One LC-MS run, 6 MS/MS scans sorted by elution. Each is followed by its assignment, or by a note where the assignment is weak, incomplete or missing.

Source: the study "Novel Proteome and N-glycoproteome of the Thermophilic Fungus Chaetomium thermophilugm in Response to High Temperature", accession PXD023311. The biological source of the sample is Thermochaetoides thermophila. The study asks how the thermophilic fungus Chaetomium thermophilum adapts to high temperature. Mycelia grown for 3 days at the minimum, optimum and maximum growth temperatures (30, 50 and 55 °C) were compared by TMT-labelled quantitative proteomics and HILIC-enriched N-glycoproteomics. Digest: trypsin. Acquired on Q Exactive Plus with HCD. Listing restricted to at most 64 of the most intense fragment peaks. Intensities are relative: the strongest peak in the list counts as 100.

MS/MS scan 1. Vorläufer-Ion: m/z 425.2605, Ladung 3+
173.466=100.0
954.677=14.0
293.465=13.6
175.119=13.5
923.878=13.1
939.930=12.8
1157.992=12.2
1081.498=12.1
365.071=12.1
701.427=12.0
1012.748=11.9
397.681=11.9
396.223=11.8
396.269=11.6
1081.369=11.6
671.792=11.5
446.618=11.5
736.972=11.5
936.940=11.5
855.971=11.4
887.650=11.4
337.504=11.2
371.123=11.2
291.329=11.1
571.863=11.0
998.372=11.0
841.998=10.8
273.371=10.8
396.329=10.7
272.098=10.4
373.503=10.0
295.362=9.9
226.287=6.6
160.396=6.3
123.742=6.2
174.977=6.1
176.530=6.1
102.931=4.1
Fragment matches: none made
Best hit: no confident match

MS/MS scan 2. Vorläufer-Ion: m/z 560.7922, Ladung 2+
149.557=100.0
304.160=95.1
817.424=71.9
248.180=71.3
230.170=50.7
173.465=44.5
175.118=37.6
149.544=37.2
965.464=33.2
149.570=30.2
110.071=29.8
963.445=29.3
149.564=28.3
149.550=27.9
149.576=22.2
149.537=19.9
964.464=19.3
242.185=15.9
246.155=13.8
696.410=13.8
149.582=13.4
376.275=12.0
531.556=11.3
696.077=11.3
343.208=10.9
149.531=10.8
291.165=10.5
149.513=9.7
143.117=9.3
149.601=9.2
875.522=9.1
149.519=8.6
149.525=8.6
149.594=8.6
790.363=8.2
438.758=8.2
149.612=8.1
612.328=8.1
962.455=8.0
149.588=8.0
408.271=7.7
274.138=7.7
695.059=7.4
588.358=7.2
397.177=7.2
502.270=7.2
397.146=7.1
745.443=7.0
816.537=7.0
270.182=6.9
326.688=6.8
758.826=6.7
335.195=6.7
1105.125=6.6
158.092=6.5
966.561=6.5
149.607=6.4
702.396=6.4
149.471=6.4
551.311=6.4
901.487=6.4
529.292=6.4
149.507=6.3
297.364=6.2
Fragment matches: 175.12 is y1 +R; 304.16 is y2 +E; 790.36 is y7; 588.36 is b4; 702.40 is b5 +N; 817.42 is b6 +D; 158.09 is y1-NH3; 230.17 is tag ion
Best hit: (+229.16)-TGLSNDER, moderate

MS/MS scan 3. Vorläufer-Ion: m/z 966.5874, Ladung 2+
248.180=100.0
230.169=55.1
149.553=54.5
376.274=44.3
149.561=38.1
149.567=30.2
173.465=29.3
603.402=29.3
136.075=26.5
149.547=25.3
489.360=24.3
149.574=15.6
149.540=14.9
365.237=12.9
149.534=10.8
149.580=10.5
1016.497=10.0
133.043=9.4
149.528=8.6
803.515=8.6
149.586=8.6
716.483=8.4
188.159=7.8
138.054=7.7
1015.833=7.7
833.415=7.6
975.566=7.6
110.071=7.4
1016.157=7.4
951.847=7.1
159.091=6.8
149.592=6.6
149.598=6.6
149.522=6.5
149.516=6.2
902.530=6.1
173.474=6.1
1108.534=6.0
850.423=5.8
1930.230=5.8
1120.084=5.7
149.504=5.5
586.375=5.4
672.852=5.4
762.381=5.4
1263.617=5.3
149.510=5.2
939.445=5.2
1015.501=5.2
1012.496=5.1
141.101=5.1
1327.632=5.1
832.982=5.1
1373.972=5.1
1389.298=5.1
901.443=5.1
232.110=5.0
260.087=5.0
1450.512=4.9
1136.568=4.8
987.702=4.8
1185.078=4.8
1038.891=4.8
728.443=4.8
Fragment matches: none made
Best hit: no peptide assigned

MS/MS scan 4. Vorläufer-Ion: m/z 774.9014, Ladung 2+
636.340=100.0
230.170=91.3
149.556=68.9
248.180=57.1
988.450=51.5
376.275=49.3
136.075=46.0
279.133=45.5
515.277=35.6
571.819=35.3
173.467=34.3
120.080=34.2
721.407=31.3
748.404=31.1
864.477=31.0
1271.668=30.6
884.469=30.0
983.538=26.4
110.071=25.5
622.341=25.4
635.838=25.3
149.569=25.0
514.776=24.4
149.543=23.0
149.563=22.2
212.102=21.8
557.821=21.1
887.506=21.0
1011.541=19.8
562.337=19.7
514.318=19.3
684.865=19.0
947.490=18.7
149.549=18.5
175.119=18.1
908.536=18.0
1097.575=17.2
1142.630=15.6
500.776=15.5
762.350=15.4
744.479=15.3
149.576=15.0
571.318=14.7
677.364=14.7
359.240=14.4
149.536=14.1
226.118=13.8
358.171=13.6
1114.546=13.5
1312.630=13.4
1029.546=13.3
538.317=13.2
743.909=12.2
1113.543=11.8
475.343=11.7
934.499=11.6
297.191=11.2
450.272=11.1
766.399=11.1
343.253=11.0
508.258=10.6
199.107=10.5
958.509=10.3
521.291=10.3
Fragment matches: none made
Best hit: no reliable match

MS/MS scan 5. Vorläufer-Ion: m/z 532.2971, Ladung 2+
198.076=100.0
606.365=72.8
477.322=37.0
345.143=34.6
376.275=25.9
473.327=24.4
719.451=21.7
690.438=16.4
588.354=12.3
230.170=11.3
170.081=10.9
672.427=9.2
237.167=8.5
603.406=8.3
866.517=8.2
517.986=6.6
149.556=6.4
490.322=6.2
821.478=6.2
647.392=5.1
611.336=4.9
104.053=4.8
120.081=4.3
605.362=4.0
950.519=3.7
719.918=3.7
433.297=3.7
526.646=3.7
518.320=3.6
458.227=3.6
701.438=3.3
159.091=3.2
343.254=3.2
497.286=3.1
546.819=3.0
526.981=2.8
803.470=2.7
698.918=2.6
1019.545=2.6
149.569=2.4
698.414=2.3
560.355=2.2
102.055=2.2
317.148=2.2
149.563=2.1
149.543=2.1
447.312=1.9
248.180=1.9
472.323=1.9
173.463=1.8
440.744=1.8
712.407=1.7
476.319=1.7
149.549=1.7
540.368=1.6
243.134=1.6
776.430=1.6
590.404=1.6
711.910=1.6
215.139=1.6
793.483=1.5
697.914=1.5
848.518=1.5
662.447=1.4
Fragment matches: none made
Best hit: no confident match

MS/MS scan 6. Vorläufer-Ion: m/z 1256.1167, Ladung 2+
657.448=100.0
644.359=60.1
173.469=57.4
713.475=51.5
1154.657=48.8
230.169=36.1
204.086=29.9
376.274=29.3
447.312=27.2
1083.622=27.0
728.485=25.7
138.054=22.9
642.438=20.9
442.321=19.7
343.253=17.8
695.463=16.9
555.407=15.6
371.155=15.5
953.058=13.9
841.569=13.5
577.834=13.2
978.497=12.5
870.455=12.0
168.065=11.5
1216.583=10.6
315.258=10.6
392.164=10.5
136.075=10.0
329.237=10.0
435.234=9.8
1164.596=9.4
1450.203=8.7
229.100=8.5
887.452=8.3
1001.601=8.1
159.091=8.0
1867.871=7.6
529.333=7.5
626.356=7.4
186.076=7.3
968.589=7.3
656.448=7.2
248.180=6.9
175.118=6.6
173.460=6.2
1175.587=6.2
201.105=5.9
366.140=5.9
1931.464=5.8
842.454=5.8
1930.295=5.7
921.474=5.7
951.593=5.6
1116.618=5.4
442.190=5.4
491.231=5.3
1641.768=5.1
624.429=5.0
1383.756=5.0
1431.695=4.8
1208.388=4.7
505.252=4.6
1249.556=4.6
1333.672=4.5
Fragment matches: 175.12 is y1 +R; 505.25 is y4 +C(+57.02)LG; 887.45 is y7 +PVW; 1216.58 is y10 +SNQ; 1641.77 is y14; 1867.87 is y16 +PE; 343.25 is b1 +(+229.16)-I; 529.33 is b2 +W; 644.36 is b3 +D; 870.46 is b5 +PE; 315.26 is a1; 842.45 is a5; 159.09 is imm. W; 230.17 is tag ion
Best hit: (+229.16)-IWDPEPVNDSNQPVWC(+57.02)LGR, strong
Modified residues: a TMT 6/10/11-plex tag on the N-terminus and carbamidomethylation on C16
Precursor error: -1.1 ppm